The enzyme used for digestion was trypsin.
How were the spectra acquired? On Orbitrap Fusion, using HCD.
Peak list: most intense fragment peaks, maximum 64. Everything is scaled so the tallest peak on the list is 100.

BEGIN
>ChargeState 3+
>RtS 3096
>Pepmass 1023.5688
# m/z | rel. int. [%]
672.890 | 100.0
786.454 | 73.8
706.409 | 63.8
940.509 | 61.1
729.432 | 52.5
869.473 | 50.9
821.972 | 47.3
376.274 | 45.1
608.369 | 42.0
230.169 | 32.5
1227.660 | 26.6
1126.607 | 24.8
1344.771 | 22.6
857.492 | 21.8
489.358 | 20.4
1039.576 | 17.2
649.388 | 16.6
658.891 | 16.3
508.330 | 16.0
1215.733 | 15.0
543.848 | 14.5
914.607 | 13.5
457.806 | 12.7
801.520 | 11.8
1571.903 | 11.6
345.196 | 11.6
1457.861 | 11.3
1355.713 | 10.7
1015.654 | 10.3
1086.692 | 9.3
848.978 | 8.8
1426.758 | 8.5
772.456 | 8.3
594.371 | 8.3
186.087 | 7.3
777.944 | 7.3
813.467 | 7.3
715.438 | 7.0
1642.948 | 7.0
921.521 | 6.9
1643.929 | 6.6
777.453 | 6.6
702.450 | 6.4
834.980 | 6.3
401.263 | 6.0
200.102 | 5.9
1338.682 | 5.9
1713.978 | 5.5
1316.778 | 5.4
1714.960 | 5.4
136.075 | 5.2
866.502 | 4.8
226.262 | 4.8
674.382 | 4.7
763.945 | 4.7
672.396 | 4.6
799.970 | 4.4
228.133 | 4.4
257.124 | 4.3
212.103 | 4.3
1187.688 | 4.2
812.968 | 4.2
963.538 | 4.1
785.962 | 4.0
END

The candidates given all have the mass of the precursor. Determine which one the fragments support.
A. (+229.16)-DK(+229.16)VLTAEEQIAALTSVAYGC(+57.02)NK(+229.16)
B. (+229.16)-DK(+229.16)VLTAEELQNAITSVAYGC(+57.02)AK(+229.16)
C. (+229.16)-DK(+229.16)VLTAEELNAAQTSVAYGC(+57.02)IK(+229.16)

Best fit: C

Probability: 99%
Annotation:
672.890  b8++
786.454  b10++
706.409  y4+
940.509  y6+
729.432  b9++
869.473  y5+
821.972  b11++
376.274  y1+
608.369  b7++
230.169  tag ion
1227.660  y9+
1126.607  y8+
1344.771  b8+
857.492  b12++
489.358  y2+
1039.576  y7+
649.388  y3+
508.330  b5++
1215.733  b7+
543.848  b6++
914.607  b4+
457.806  b4++
801.520  b3+
1571.903  b10+
345.196  b1+
1457.861  b9+
1355.713  y10+
1015.654  b5+
1086.692  b6+
848.978  b12-NH3++
1426.758  y11+
186.087  int. NA
777.944  b10-NH3++
813.467  b11-NH3++
1642.948  b11+
921.521  b13++
777.453  b10-H2O++
702.450  b2+
401.263  b3++
200.102  int. AQ
1338.682  y10-NH3+
1713.978  b12+
1316.778  a8+
136.075  immonium Y
228.133  int. LN
257.124  int. NAA
812.968  b11-H2O++
963.538  b14-NH3++